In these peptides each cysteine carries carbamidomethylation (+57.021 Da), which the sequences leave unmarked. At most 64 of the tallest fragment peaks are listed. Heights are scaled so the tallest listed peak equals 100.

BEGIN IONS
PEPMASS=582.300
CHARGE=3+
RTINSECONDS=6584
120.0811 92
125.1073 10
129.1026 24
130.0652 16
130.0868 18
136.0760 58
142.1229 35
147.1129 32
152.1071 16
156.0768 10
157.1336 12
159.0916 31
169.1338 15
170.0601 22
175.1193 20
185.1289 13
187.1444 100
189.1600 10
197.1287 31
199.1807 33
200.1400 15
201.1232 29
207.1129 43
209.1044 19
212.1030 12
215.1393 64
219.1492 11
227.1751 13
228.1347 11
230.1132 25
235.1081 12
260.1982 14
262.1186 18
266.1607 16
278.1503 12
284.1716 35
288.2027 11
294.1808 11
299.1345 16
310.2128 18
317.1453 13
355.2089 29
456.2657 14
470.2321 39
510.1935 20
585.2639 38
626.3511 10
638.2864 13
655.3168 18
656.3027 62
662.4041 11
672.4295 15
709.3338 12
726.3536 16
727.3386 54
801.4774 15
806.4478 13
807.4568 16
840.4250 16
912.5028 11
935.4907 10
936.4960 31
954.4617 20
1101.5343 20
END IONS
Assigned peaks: 147.1129 [y(1)+ +K] | 284.1716 [y(2)+ +H] | 355.2089 [y(3)+ +A] | 470.2321 [y(4)+ +D] | 585.2639 [y(5)+ +N[Deamidated]] | 656.3027 [y(6)+ +A] | 727.3386 [y(7)+ +A] | 840.4250 [y(8)+ +L] | 954.4617 [y(9)+ +N] | 1101.5343 [y(10)+ +F] | 709.3338 [y(13)++ +STQ] | 215.1393 [b(2)+ +LT] | 129.1026 [y(1)-H2O+] | 130.0868 [y(1)-NH3+] | 266.1607 [y(2)-H2O+] | 638.2864 [y(6)-H2O+] | 197.1287 [b(2)-H2O+] | 310.2128 [b(3)-H2O+] | 626.3511 [b(6)-H2O+] | 187.1444 [a(2)+] | 157.1336 [int(LA-CO)] | 185.1289 [int(LA)] | 200.1400 [int(NL-CO)] | 201.1232 [int(LS)] | 209.1044 [int(AH)] | 212.1030 [int(TQ-H2O)] | 228.1347 [int(NL)] | 230.1132 [int(TQ)] | 262.1186 [int(FN)] | 299.1345 [int(STQ-H2O)] | 317.1453 [int(STQ)] | 120.0811 [immonium F]
Match: LTLSTQFNLAAN[Deamidated]DAHK (high)
Elemental formula: C76H121N21O26
Protein match: Probable voltage-dependent anion-selective channel (vdac-1, Q21752)
Residues: 257-272
Protein's organism: Caenorhabditis elegans
Precursor neutral mass: 1743.878 Da
Order not shown by the fragments: L1-T2, S4-Q6

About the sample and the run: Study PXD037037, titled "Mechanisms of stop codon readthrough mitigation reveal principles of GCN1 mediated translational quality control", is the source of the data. Species in the dataset: Caenorhabditis elegans and Homo sapiens. The peptides result from digestion with trypsin. The mass spectrometer used was Q Exactive HF, with HCD as the fragmentation method.